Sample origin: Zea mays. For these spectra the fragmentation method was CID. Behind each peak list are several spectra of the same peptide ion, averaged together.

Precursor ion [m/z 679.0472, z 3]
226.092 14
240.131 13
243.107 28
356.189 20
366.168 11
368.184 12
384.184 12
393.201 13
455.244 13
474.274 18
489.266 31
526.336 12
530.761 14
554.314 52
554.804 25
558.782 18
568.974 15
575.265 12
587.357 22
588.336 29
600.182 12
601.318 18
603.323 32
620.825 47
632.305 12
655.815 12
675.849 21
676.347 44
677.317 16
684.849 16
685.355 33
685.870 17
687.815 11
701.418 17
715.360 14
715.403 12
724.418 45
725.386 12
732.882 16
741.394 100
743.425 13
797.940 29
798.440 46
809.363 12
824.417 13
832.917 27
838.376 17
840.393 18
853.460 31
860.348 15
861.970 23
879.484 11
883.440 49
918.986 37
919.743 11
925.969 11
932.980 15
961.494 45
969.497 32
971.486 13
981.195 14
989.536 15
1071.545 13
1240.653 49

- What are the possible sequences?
  VVNQILQGLTNMHLWLR 0.99

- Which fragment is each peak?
  internal NQ at 243.107 | internal NQI at 356.189 | y3 at 474.274 | b5 at 554.314 | y4 at 587.357 | y10++ at 620.825 | y11-H2O++ at 675.849 | y11-NH3++ at 676.347 | y11++ at 684.849 | y5 at 724.418 | y12-NH3++ at 732.882 | y12++ at 741.394 | y13++ at 797.940 | y13++ isotope at 798.440 | y14-NH3++ at 853.460 | y14++ at 861.970 | y15++ at 918.986 | y7 at 969.497 | y10 at 1240.653

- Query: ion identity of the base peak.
  m/z 741.394 = y12++; the last 12 residues (LQGLTNMHLWLR), charge 2+.

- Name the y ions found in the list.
  y3, y4, y5, y7, y10, y11, y12, y13, y14 and y15.